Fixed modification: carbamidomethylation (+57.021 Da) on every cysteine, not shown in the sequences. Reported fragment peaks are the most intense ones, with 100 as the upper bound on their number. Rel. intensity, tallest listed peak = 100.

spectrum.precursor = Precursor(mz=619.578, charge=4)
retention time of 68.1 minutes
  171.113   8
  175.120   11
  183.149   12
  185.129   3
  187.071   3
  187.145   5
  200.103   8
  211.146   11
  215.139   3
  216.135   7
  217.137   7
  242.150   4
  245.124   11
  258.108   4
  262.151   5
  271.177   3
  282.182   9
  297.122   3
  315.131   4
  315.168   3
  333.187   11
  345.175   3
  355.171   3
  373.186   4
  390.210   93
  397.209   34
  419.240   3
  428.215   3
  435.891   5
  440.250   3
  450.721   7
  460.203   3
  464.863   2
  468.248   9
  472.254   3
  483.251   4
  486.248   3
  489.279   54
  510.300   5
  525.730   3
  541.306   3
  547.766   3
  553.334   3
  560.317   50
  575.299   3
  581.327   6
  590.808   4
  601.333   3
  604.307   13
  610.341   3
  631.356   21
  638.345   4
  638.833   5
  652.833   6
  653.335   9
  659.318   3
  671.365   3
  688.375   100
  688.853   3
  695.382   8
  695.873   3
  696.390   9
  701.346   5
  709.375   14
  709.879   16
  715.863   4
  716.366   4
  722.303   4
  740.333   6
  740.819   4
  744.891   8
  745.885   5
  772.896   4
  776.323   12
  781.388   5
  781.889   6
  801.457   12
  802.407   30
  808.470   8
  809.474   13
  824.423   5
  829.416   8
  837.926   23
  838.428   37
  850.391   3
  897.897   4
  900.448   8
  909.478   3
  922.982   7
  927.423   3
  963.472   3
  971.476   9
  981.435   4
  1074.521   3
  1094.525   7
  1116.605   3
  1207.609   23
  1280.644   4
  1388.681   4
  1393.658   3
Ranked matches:
- SKEDFDKIMLPLADALGAAVGASR (near certain)
PTMs: none
Explained intensity: 73%
Cleavages seen: 21 of 23
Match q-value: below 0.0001
Protein's organism: Gibberella zeae
Order not fixed by the main ion series: S1-K2, F5-D6
Interpreted peaks: 171.113 -> LG internal, 175.120 -> y1, 183.149 -> LP-CO internal, 185.129 -> LA internal, 187.071 -> AD internal, 200.103 -> GAA internal, 211.146 -> LP internal, 216.135 -> b2, 242.150 -> ALG internal, 245.124 -> y2-NH3, 258.108 -> ADA internal, 262.151 -> y2, 282.182 -> PLA internal, 315.168 -> VGAS internal, 333.187 -> y3, 345.175 -> b3, 373.186 -> y4-NH3, 390.210 -> y4, 397.209 -> PLAD internal, 460.203 -> b4, 468.248 -> PLADA internal, 472.254 -> y5-NH3, 489.279 -> y5, 547.766 -> b9^2, 560.317 -> y6, 581.327 -> PLADAL internal, 604.307 -> b10^2, 631.356 -> y7, 652.833 -> b11^2, 688.375 -> y8, 709.375 -> b12^2, 709.879 -> b12^2 iso1, 722.303 -> b6, 744.891 -> b13^2, 801.457 -> y9, 802.407 -> b14^2, 829.416 -> b15-NH3^2, 837.926 -> b15^2, 838.428 -> b15^2 iso1, 850.391 -> b7, 922.982 -> b17^2, 963.472 -> b8, 1094.525 -> b9, 1207.609 -> b10

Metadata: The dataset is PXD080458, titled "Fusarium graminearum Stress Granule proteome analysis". The origin of the sample is Fusarium graminearum. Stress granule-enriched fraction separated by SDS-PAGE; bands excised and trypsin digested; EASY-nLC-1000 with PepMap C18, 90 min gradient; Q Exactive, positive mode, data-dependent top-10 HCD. Sample conditions: extract: stress granule-enriched fraction. Digestion of the proteins employed trypsin. Instrument of acquisition: Q Exactive.